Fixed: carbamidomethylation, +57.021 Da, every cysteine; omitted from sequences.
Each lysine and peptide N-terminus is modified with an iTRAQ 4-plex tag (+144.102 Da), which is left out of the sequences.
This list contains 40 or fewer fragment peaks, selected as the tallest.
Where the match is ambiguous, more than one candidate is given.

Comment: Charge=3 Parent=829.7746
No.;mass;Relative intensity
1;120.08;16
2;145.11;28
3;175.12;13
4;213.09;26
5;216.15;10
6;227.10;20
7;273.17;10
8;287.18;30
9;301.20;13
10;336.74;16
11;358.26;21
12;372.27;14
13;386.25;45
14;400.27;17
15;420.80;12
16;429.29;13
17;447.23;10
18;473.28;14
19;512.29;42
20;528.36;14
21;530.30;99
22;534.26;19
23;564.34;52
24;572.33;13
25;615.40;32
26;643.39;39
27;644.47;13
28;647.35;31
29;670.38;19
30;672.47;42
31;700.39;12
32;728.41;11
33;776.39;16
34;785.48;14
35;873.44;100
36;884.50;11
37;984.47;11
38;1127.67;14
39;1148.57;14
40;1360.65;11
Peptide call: VGVKPVGSDPDFQPELSGAGSR
Confidence in the match: firm
Calculated mass: 2486.3009 Da | Error: +0.4 ppm | Bonds covered: 11 of 21 | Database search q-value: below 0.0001 | From protein: Thioredoxin-like protein 1 (Txnl1, Q8CDN6) | Protein's organism: Mus musculus
Ions assigned:
y9	873.44
b9++	564.34
b4	672.47
y7	647.35
intact tag	145.11
internal-DP	213.09
internal-PE	227.10
y6	534.26
b11++	670.38
b3	400.27
imm(F)	120.08
b4++	336.74
y8	776.39
b9	1127.67
y11	1148.57
a3	372.27
b2	301.20
y1	175.12
internal-GVK	429.29
a4	644.47
y10-NH3	984.47
y13	1360.65
y5	447.23

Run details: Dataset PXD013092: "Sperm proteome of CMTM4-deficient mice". Origin (species): Mus musculus. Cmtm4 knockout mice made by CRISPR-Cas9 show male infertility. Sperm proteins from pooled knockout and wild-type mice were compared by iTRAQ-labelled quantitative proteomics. Sample details: material: sperm; itraq mix: Cmtm4 knockout and wild type. Proteins were cut into peptides with trypsin. Acquired on Q Exactive.